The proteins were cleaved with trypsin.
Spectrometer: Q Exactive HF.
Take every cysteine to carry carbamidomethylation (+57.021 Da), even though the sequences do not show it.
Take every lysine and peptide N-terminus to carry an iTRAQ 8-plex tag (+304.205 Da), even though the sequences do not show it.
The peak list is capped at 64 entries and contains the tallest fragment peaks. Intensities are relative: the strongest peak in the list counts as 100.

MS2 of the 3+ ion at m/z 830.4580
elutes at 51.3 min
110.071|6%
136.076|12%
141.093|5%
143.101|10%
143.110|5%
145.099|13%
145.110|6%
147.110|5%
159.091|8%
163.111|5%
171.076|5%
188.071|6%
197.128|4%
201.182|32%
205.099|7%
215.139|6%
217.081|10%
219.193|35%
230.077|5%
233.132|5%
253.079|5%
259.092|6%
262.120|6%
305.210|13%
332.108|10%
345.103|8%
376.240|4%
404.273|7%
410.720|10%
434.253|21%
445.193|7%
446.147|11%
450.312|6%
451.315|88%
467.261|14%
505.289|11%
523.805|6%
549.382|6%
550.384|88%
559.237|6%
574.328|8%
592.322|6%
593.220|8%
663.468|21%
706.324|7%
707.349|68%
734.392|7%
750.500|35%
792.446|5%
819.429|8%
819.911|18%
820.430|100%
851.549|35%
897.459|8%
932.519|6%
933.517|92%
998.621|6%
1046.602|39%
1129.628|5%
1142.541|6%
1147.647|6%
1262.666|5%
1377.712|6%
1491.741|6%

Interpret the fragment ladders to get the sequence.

The precursor sits at m/z 830.4580 with charge 3+, so the neutral mass is 2488.352 Da.

Beginning at water plus a proton (19.018), read the y ions from the C-terminus:
y1 451.315: +432.297 = K(+304.21)
y2 550.384: +99.069 = V
y3 663.468: +113.084 = L/I
y4 750.500: +87.032 = S
y5 851.549: +101.049 = T
y6 998.621: +147.072 = F
Spacing between the final y ion and MH+: 1490.74 = an unresolved gap

From a start of one proton (1.007), the b ions read from the N-terminal end:
b1 434.253: +433.246 = E with the terminal +304.21
b2 505.289: +71.036 = A
b3 592.322: +87.033 = S
b4 707.349: +115.027 = D
b5 820.430: +113.081 = L/I
b6 933.517: +113.087 = L/I
b7 1046.602: +113.085 = L/I
b8 1147.647: +101.045 = T
b9 1262.666: +115.019 = D
b10 1377.712: +115.046 = D
b11 1491.741: +114.029 = N

Matched to EASDIILTDDNFTSIVK, 2488.352 Da calc. The ladders do not distinguish L from I.

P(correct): 99%
Assignments: int(LT-H2O) at 197.128, int(LT) at 215.139, int(TD) at 217.081, int(DN) at 230.077, int(NF) at 262.120, cleaved tag at 305.210, int(TDD) at 332.108, int(DDN) at 345.103, b1 at 434.253, int(LTDD) at 445.193, int(TDDN) at 446.147, y1 at 451.315, b2 at 505.289, y2 at 550.384, b3 at 592.322, y3 at 663.468, b4 at 707.349, y4 at 750.500, b5 at 820.430, y5 at 851.549, b6 at 933.517, y6 at 998.621, b7 at 1046.602, b8-H2O at 1129.628, b8 at 1147.647, b9 at 1262.666, b10 at 1377.712, b11 at 1491.741